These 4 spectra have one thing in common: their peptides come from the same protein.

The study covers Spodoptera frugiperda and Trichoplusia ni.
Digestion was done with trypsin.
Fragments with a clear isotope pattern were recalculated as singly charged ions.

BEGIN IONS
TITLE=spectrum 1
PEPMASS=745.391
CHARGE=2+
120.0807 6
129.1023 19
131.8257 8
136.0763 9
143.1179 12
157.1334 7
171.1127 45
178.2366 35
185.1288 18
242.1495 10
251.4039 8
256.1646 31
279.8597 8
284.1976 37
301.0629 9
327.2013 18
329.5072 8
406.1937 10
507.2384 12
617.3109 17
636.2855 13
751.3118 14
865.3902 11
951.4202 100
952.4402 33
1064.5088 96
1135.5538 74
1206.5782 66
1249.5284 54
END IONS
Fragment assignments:
y4: 406.1937
y5 +T: 507.2384
y6 +E: 636.2855
y7 +D: 751.3118
y9 +SI: 951.4202
y10 +L: 1064.5088
y11 +A: 1135.5538
y12 +A: 1206.5782
b2 +VA: 171.1127
b3 +L: 284.1976
y1-H2O: 129.1023
a2: 143.1179
internal AL-CO: 157.1334
internal AL: 185.1288
internal ALA: 256.1646
internal ALAA: 327.2013
Matches:
1) VALAALSIDETSGDK | very strong, 99%

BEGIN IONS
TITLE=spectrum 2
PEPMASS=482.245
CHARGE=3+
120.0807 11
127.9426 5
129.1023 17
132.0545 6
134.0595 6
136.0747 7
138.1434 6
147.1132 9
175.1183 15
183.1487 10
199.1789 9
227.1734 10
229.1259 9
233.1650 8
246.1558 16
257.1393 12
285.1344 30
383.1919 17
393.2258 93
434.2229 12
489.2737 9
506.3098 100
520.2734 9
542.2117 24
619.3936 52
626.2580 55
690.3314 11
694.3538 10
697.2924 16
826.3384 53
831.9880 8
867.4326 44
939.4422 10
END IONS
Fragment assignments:
y1 +R: 175.1183
y2 +A: 246.1558
y3 +F: 393.2258
y4 +L: 506.3098
y5 +L: 619.3936
b2 +HF: 285.1344
b5 +PED: 626.2580
b6 +A: 697.2924
b7 +E: 826.3384
y2-NH3: 229.1259
a2: 257.1393
internal PEDAE: 542.2117
immonium F: 120.0807
Matches:
1) HFPEDAELLFAR | very strong, 99%

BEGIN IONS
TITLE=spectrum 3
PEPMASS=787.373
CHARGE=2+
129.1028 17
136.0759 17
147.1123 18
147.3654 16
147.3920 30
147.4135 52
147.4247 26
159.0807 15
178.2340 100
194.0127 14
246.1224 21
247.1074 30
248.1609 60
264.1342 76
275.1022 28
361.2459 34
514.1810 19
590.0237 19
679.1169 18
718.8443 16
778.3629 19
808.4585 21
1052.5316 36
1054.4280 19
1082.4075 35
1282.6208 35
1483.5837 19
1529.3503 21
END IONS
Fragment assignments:
y1 +K: 147.1123
y2 +T: 248.1609
y3 +I: 361.2459
y7: 808.4585
y9 +DE: 1052.5316
y11 +ET: 1282.6208
y1-H2O: 129.1028
b2-NH3: 275.1022
b9-H2O: 1082.4075
a2: 264.1342
p-H2O++: 778.3629
immonium Y: 136.0759
Matches:
1) QYETDENGYIITK | very strong, 99%

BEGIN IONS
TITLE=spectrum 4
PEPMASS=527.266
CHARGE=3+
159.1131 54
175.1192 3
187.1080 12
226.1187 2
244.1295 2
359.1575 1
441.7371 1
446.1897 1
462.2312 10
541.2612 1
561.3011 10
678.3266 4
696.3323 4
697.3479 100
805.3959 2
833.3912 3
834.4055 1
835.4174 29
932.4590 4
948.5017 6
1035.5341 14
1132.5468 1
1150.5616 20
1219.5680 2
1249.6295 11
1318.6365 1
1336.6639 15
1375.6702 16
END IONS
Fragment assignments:
y1 +R: 175.1192
y4 +GTE: 462.2312
y5 +V: 561.3011
y7 +HH: 835.4174
y8 +L: 948.5017
y9 +S: 1035.5341
y10 +D: 1150.5616
y11 +V: 1249.6295
y12 +S: 1336.6639
y13++ +G: 697.3479
b2 +SV: 187.1080
b3 +G: 244.1295
y10-H2O: 1132.5468
y13-H2O: 1375.6702
b3-H2O: 226.1187
a2: 159.1131
internal GSVD: 359.1575
Matches:
1) SVGSVDSLHHVGTER | very strong, 99%

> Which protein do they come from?
CLIP-associating protein isoform X1 (LOC113500354, A0A7E5W8E6, Trichoplusia ni).

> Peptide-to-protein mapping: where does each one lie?
HFPEDAELLFAR (545-556), SVGSVDSLHHVGTER (570-584), QYETDENGYIITK (1182-1194), VALAALSIDETSGDK (1248-1262).

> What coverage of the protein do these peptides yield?
Covered: 55 of 1466 residues = 4%.